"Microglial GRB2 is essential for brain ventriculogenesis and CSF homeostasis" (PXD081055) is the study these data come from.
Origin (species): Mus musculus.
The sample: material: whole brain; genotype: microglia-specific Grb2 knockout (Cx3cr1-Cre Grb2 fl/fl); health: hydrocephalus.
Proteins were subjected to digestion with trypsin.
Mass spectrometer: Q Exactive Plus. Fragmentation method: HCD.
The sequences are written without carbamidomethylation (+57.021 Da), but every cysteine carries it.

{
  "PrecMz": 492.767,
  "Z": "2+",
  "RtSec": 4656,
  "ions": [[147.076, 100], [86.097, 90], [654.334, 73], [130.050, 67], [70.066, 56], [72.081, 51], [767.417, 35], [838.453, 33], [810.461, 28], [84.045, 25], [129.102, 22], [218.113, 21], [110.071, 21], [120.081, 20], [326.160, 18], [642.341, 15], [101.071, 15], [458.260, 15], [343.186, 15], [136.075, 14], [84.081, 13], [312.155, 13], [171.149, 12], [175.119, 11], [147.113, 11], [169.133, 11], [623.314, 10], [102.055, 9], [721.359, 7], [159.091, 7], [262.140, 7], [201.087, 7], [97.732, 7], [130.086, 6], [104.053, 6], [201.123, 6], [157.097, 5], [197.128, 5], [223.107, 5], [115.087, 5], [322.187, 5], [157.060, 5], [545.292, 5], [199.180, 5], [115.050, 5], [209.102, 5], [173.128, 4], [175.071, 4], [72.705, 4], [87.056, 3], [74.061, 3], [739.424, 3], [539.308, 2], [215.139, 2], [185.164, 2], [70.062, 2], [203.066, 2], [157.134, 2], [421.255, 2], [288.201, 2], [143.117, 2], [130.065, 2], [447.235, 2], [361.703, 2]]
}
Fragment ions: 70.066 imm. P, 72.081 imm. V, 84.045 imm. Q-NH3, 86.097 imm. L/I, 101.071 imm. Q, 130.050 y1-NH3, 147.076 y1, 159.091 imm. W, 169.133 internal-PV-CO, 197.128 internal-PV, 201.087 y2-NH3, 218.113 y2, 312.155 internal-PVD, 326.160 b2-NH3, 343.186 b2, 539.308 b4, 545.292 y5, 642.341 y6, 654.334 b5, 739.424 a6, 767.417 b6, 810.461 a7, 838.453 b7
Peptide: WRPVDLAQ
Chance of being right: 0.98
Modifications: none | Calculated mass: 983.5189 Da | Share of listed intensity explained: 71% | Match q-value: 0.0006 | Protein's organism: Mus musculus | Neutral mass: 983.519 Da | Cleavage: one end was not made by the enzyme